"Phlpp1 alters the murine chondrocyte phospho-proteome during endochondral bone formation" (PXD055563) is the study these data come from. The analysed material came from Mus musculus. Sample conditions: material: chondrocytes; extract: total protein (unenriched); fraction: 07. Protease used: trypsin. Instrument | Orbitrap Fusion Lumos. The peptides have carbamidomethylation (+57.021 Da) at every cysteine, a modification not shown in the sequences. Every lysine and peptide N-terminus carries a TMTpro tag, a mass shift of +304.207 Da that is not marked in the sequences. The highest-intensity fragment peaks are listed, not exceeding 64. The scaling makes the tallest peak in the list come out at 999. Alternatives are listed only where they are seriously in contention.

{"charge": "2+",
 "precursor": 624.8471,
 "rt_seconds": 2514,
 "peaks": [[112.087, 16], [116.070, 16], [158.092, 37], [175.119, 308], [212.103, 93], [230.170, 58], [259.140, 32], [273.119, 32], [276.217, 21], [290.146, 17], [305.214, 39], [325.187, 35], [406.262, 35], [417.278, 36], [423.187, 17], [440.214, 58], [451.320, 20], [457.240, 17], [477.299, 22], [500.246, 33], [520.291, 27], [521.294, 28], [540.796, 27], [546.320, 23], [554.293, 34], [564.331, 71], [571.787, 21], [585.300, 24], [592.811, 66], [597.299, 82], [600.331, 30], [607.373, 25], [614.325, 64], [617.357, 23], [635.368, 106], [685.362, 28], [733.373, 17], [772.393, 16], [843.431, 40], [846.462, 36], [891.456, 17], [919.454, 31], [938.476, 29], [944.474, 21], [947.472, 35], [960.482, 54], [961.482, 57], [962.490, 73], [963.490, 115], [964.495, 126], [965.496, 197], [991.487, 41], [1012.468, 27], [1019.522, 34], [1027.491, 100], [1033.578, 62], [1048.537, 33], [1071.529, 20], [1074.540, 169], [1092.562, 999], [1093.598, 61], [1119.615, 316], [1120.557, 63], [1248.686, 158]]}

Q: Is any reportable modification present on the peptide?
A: Modifications to report: none.

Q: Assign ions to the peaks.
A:
- y1 +R, 175.119
- y2 +D, 290.146
- y4^2+ +NL, 259.140
- y5 +P, 614.325
- y6 +A, 685.362
- y7 +S, 772.393
- y8 +A, 843.431
- b1 +T, 406.262
- b2 +A, 477.299
- b3 +S, 564.331
- b4 +A, 635.368
- b6 +PN, 846.462
- y1-17, 158.092
- y2-17, 273.119
- y4-17, 500.246
- y5-17, 597.299
- b3-18, 546.320
- b4-18, 617.357
- a4, 607.373
- p, 1248.686
- int. PNL, 325.187
- int. PNLD, 440.214
- imm. R-17, 112.087
- tag ion, 305.214

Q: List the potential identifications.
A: {"TASAPNLDR": 0.99}